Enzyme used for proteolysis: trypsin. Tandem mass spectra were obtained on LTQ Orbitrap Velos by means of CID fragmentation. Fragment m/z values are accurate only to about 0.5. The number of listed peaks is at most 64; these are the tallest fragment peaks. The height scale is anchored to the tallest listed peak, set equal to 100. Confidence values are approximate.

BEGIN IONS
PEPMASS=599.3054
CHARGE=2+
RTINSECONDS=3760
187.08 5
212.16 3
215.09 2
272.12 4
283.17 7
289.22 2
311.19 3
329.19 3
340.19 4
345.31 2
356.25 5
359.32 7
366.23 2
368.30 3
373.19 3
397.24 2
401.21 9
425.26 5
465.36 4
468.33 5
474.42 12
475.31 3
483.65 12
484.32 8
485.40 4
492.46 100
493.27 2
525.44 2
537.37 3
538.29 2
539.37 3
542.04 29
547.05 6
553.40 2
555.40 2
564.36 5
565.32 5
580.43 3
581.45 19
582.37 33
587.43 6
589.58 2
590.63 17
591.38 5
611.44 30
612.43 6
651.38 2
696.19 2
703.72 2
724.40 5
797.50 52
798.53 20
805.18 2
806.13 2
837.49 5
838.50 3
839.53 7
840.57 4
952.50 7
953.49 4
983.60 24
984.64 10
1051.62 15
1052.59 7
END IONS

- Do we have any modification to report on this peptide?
  No, there is none to report.

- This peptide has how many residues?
  Residue count: 9.

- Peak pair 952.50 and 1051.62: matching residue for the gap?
  A difference of 99.12 is observed; it matches valine (V), residue mass 99.07.

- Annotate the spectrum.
  y3 359.32
y4 474.42
y5 611.44
y6 797.50
y7 983.60
y7^2 492.46
y8^2 542.04
b2 215.09
b3 401.21
b4 587.43
b5 724.40
b6 839.53
b7 952.50
b8 1051.62
a3 373.19
prec-18^2 590.63
y4 M+1 475.31
y5 M+1 612.43
y6 M+1 798.53
b6 M+1 840.57
b7 M+1 953.49
y7 M+1 984.64
b8 M+1 1052.59

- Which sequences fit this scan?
  DVWWHDLVK (secure, 99%)

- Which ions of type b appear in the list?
  b2, b3, b4, b5, b6, b7 and b8.

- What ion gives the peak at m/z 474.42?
  m/z 474.42 is due to y4, that is, the last 4 residues (DLVK), charge 1+.